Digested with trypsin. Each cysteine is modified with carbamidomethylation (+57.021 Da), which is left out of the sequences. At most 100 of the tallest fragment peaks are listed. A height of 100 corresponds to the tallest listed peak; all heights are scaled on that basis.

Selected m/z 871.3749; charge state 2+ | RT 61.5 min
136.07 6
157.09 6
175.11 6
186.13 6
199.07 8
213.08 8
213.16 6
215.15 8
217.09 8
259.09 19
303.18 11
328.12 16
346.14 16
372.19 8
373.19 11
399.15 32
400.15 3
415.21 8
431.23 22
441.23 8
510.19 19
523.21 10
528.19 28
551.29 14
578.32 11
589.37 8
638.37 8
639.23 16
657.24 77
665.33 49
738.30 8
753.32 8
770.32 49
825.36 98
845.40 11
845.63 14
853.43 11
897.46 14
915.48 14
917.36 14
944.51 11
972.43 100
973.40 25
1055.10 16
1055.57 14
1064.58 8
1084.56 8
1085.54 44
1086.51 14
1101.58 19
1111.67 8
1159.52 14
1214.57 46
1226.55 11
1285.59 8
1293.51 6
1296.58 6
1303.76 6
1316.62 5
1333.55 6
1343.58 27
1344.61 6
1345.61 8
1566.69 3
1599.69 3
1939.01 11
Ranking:
* (pyro)-QASEEELFCSFQQR (0.99)
PTMs: cyclisation to pyroglutamate on the N-terminus | Chemical formula: C74H108N20O27S | Calculated mass: 1740.7413 Da | Matched intensity: 60% | Cleavages seen: 10 of 13 | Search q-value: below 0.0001 | Observed mass: 1740.735 Da | Order not shown by the fragments: Q1-E4
Peak labels:
y7	972.43
y6	825.36
b6	657.24
b7	770.32
y5	665.33
y9	1214.57
y8	1085.54
b4	399.15
b5	528.19
y10	1343.58
y3	431.23
int(EE)	259.09
b5-H2O	510.19
b6-H2O	639.23
b8	917.36
y2	303.18
y4	578.32
b7-NH3	753.32
y1	175.11
b11-H2O	1293.51